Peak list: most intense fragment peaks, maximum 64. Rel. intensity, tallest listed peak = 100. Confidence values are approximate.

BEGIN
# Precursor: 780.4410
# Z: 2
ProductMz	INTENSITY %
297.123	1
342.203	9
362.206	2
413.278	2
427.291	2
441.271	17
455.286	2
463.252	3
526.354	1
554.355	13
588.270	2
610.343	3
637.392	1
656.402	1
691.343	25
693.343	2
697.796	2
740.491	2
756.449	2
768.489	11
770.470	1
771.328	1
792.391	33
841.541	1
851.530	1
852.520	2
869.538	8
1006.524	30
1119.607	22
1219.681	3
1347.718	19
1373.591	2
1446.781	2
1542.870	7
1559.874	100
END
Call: LVEVIK(+86.04)TPMTSQK 90%
Modifications: hydroxyisobutyrylation on K6
Calculated monoisotopic mass: 1558.8640 Da
Share of listed intensity explained: 90%
Bond coverage: 9 of 12
Annotated peaks: 342.203: b(3), 362.206: y(3), 413.278: a(4), 427.291: internal-VIK(+86.04), 441.271: b(4), 463.252: y(4), 554.355: b(5), 691.343: y(6), 740.491: a(6), 768.489: b(6), 792.391: y(7), 841.541: a(7), 851.530: b(7)-H2O, 869.538: b(7), 1006.524: y(8), 1119.607: y(9), 1347.718: y(11), 1446.781: y(12), 1559.874: precursor

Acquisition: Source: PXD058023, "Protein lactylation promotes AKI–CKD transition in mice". Source organism: Mus musculus. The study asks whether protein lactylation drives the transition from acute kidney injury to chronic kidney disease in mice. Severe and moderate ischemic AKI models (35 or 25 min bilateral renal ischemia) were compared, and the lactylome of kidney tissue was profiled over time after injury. Conditions of this sample: material: kidney. Protease for the digest: trypsin. Instrument | timsTOF Pro. Peaks come from MaxQuant's processed lists, in which most multiply charged fragments are given as 1+.